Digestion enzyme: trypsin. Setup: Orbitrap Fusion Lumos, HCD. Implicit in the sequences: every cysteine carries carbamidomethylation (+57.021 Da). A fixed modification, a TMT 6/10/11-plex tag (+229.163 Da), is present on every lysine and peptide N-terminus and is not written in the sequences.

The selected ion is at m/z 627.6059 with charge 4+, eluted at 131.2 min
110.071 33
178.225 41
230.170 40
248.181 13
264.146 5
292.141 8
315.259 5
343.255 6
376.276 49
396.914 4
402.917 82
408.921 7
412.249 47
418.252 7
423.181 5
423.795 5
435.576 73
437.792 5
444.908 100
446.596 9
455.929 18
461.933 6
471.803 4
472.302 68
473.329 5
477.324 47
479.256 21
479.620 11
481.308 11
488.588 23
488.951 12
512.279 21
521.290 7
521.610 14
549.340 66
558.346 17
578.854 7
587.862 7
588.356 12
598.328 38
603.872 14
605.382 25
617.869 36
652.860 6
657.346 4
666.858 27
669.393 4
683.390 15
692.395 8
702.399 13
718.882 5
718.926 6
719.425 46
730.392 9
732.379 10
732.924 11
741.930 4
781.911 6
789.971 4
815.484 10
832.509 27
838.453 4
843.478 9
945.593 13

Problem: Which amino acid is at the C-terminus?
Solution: That is lysine (K).

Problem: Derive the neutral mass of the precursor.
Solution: M = (m/z − 1.00728) × 4 = 2506.394 Da.

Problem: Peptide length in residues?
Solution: A total of 16 residues.

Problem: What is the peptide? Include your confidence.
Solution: ISSKS[+79.9663]PGHMVILNQTK (confidence 90%); IS[+79.9663]SKSPGHMVILNQTK (confidence 5%)
The peaks do not settle the modification site.

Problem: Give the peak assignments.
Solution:
- 444.908: b8(3+)
- 472.302: b5-H3PO4(2+)
- 549.340: b7-H3PO4(2+)
- 376.276: y1
- 477.324: y2
- 719.425: y4
- 230.170: intact tag
- 598.328: b7(2+)
- 617.869: b8-H3PO4(2+)
- 110.071: imm. H
- 666.858: b8(2+)
- 832.509: y5
- 605.382: y3
- 488.588: b9(3+)
- 683.390: b9-H3PO4(2+)
- 521.610: b10(3+)
- 945.593: y6
- 702.399: y4-NH3
- 588.356: y8(2+)
- 732.924: b10-H3PO4(2+)
- 815.484: y5-NH3
- 732.379: b9(2+)
- 292.141: internal PGH
- 521.290: b5(2+)
- 781.911: b10(2+)
- 343.255: b1
- 437.792: b4(2+)
- 423.181: internal PGHM
- 315.259: a1
- 838.453: b11(2+)

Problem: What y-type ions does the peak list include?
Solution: y1, y2, y3, y4, y5, y6 and y8.

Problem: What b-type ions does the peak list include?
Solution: b1, b4, b5, b7, b8, b9, b10 and b11.